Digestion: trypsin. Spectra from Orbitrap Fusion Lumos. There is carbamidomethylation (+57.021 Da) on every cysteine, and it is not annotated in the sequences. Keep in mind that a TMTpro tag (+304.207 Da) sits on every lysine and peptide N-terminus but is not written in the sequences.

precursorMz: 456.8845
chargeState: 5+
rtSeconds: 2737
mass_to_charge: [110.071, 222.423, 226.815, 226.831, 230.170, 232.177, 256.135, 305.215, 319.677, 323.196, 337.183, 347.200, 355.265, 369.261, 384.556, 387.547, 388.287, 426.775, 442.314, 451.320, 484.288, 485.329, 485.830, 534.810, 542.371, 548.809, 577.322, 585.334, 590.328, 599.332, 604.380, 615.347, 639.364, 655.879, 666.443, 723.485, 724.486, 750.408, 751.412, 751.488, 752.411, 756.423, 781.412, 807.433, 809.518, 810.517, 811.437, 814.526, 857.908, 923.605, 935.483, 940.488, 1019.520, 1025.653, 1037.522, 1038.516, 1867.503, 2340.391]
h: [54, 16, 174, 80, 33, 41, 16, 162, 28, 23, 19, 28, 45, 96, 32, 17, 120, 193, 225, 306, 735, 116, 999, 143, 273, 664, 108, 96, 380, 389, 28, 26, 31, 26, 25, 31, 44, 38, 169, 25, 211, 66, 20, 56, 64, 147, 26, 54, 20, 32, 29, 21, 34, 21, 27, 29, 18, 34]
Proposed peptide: KDDETLSKK, 0.99
PTMs: only the fixed ones
Elemental formula: C76[13C]28H178N16[15N]8O30
Precursor error: +0.8 ppm
Cleavages seen: 8 of 8
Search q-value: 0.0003
Assignments: {"cleaved tag": 305.215, "b1 2+": 369.261, "b2 2+": 426.775, "y2 2+": 442.314, "y1": 451.320, "b3 2+": 484.288, "y3 2+": 485.830, "y4 2+": 542.371, "b4 2+": 548.809, "b5-H2O 2+": 590.328, "b5 2+": 599.332, "b6 2+": 655.879}